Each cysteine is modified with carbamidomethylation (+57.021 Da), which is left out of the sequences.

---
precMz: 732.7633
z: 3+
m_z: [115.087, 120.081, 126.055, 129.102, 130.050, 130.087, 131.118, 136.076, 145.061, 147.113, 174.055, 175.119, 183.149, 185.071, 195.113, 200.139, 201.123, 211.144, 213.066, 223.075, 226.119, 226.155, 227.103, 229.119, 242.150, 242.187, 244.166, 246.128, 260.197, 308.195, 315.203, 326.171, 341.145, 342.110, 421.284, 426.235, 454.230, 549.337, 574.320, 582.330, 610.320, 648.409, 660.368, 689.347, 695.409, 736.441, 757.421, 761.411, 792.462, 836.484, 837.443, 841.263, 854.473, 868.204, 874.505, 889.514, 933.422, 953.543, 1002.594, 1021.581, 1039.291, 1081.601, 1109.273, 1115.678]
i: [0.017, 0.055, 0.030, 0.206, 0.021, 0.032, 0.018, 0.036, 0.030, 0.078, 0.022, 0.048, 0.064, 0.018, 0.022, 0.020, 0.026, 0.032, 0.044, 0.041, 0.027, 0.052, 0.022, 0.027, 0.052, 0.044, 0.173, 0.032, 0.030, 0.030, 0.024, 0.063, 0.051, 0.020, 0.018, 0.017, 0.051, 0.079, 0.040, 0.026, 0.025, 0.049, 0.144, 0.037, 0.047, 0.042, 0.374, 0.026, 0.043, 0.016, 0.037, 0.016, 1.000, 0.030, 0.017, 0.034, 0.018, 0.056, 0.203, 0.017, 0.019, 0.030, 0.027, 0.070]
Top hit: IKPQDIPPLLQVPPPSLSTR (confident, 99%)
Formula: C101H170N26O28; Monoisotopic mass: 2195.2678 Da; Error: +0.1 ppm; Share of listed intensity explained: 68%; Bond coverage: 12 of 19; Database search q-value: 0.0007; Order not fixed by the main ion series: I1-K2, P3-D5, P15-T19
Explained peaks:
| m/z | ion |
|---|---|
| 175.12 | y1 +R |
| 660.37 | y6 |
| 757.42 | y7 +P |
| 854.47 | y8 +P |
| 953.54 | y9 +V |
| 1081.60 | y10 +Q |
| 242.19 | b2 +IK |
| 582.33 | b5 +PQD |
| 695.41 | b6 +I |
| 792.46 | b7 +P |
| 889.51 | b8 +P |
| 1002.59 | b9 +L |
| 1115.68 | b10 +L |
| 837.44 | y8-NH3 |
| 549.34 | b10-H2O++ |
| 183.15 | int. IP-CO |
| 195.11 | int. PP |
| 201.12 | int. SL |
| 211.14 | int. IP |
| 226.12 | int. PQ |
| 226.16 | int. KP |
| 229.12 | int. DI |
| 242.15 | int. LQ |
| 308.20 | int. IPP |
| 326.17 | int. DIP |
| 341.15 | int. PQD |
| 421.28 | int. IPPL |
| 454.23 | int. PQDI |
| 648.41 | int. PPLLQV |

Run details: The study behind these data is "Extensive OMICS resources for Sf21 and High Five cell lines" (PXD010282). Species in the dataset: Spodoptera frugiperda and Trichoplusia ni. The sample: strain: Sf21; material: cells; extract: tryptic peptides, high pH reversed-phase prefractionated; method: MaxQuant Andromeda peak list, HCD FTMS. Peptides were generated by digestion with trypsin. Multiply charged fragments may be listed at their singly charged m/z, since the data were charge-deconvoluted.